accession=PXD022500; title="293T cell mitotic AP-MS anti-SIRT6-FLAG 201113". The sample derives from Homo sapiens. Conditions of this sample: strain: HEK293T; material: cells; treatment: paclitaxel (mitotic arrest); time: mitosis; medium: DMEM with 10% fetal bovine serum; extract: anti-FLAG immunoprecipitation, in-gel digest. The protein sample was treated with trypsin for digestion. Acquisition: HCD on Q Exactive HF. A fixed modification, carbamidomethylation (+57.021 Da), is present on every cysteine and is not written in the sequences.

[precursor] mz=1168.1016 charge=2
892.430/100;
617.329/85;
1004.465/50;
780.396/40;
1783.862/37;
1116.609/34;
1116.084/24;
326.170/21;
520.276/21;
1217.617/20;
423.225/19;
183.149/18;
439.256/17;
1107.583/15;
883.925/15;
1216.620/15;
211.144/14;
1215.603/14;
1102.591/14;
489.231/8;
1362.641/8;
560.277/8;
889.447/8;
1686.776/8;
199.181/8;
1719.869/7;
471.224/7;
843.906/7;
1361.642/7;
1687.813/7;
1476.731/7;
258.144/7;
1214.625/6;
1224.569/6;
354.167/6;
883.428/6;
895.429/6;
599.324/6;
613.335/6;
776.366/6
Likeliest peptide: IIDPLPPIDHSEIDYPPFEK 0.99
Mods: none
Monoisotopic mass: 2334.1784 Da
Precursor mass error: +4.4 ppm
Explained intensity: 63%
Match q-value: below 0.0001
Protein match: ATP-dependent RNA helicase DDX42 (DDX42, Q86XP3)
Organism: Homo sapiens
Observed mass: 2334.189 Da
Residues whose order the peaks leave open: I1-P4, P7-D9, S11-I13, F18-K20
Fragment matches: internal-PL-CO at 183.149 | a2 at 199.181 | internal-PL at 211.144 | y2-H2O at 258.144 | internal-IDP at 326.170 | y3 at 423.225 | b4 at 439.256 | internal-PPFE at 471.224 | y4 at 520.276 | y5-H2O at 599.324 | y5 at 617.329 | y6 at 780.396 | y14++ at 843.906 | y15-H2O++ at 883.428 | y15-NH3++ at 883.925 | y15++ at 892.430 | y7 at 895.429 | y10 at 1224.569 | y11 at 1361.642 | y11 M+1 at 1362.641 | y15 at 1783.862